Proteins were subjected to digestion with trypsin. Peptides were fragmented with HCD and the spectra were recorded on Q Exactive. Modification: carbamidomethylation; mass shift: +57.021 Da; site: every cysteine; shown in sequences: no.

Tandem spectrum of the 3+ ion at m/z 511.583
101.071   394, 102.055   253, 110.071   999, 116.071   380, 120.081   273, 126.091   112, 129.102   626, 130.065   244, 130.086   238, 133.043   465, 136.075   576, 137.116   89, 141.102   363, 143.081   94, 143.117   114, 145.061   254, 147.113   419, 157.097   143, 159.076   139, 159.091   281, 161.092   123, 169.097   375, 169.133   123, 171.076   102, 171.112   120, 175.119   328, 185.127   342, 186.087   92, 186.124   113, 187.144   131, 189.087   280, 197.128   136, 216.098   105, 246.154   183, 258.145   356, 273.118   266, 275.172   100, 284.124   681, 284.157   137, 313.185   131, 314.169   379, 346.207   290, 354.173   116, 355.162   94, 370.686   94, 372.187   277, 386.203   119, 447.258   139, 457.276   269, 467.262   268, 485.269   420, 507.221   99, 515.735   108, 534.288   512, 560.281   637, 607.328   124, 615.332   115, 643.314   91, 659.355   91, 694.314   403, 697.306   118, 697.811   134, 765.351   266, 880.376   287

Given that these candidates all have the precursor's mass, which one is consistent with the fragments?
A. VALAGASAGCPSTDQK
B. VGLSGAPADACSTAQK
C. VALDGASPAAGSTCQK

B - VGLSGAPADACSTAQK. Matched fragment ions of the b and y series: 3 for A, 10 for B and 3 for C.

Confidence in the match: 99%
What each peak is: 147.113 (y1) | 275.172 (y2) | 346.207 (y3) | 447.258 (y4) | 534.288 (y5) | 694.314 (y6) | 765.351 (y7) | 880.376 (y8) | 157.097 (b2) | 485.269 (b6) | 130.086 (y1-NH3) | 258.145 (y2-NH3) | 515.735 (y10-H2O++) | 467.262 (b6-H2O) | 129.102 (a2) | 457.276 (a6) | 216.098 (internal-SGA) | 284.124 (internal-PAD) | 355.162 (internal-APAD) | 101.071 (imm(Q)) | 133.043 (imm(C(cam)))